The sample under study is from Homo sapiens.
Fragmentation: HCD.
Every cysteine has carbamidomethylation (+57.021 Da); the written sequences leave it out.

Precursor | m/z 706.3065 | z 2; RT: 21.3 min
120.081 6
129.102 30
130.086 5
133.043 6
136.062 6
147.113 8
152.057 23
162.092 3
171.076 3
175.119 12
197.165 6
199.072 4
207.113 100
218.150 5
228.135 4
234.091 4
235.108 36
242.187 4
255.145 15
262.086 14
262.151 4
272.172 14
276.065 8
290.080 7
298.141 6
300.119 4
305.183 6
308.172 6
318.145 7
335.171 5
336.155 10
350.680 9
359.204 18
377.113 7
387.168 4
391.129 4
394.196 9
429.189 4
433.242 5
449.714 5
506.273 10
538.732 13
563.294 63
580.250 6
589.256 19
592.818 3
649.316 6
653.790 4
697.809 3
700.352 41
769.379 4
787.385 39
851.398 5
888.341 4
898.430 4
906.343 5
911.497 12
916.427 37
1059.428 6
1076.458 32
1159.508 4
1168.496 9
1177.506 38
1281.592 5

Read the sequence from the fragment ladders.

Precursor at m/z 706.3065 and 2+, hence neutral mass 1410.598 Da.

y ladder (C-terminus first), start = water + proton (19.018):
y1 175.119: +156.101 = R
y2 272.172: +97.053 = P
y3 359.204: +87.032 = S
y4 506.273: +147.069 = F
y5 563.294: +57.021 = G
y6 700.352: +137.058 = H
y7 787.385: +87.033 = S
y8 916.427: +129.042 = E
y9 1076.458: +160.031 = C(+57.02)
y10 1177.506: +101.048 = T
Going from the last y ion to the whole peptide (MH+): 234.10 = possibly A + Y, or F + S, or H + P (order not shown)

Beginning at a proton (1.007), read the b ions from the N-terminus:
b2 235.108: +234.101 = possibly A + Y, or F + S, or H + P (order not shown)
b3 336.155: +101.047 = T
b ion 906.343: +570.188 = a gap (residues unknown)

That gives {234.101}TCESHGFSPR; these steps do not settle the rest.

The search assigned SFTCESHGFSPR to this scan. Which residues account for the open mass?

The gap of 234.101 is SF, calculated 234.100.
Whole peptide: calculated 1410.599 Da, measured 1410.598.

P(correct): 0.99
Matched peaks: a2 (207.113); y5 (563.294); y6 (700.352); y7 (787.385); y10 (1177.506); y8 (916.427); b2 (235.108); y9 (1076.458); y10^2+ (589.256); y3 (359.204); y2-NH3 (255.145); TC internal (262.086); y2 (272.172); y9^2+ (538.732); y1 (175.119); y4 (506.273); b3 (336.155); y7^2+ (394.196); y6^2+ (350.680); CES internal (377.113); CE internal (290.080); b3-H2O (318.145); C(cam) immonium (133.043); y10-H2O^2+ (580.250); F immonium (120.081); y9-NH3 (1059.428); b8 (906.343); y8-H2O^2+ (449.714); TCE internal (391.129); y11-H2O^2+ (653.790); y7-H2O (769.379); SHGF internal (429.189); TC-CO internal (234.091)